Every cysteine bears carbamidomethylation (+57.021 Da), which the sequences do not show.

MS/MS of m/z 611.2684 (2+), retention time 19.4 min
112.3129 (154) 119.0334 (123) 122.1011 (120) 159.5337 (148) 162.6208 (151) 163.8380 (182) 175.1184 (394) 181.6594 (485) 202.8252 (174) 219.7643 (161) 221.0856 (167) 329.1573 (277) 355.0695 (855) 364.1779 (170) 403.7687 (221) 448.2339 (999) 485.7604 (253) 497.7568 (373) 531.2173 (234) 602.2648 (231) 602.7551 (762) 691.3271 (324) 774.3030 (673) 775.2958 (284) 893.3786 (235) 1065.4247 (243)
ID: RGDSDQDAMAR
Confidence: 99%
Error: +1.5 ppm; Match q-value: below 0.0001; Source protein: Long-chain-fatty-acid--AMP ligase FadD28 (fadD28, P9WQ59); Location: 512-522; Protein's organism: Mycobacterium tuberculosis
Peak labels:
175.1184  y1
329.1573  b3
448.2339  y4
531.2173  b5
602.2648  precursor-H2O++
602.7551  precursor-NH3++
691.3271  y6
774.3030  b7
893.3786  y8
1065.4247  y10

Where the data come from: Sample origin: Mycobacterium tuberculosis H37Rv. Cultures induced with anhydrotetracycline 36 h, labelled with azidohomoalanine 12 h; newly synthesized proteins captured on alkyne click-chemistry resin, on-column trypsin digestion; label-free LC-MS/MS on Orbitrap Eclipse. Proteins were proteolysed with trypsin. MS used: Orbitrap Eclipse.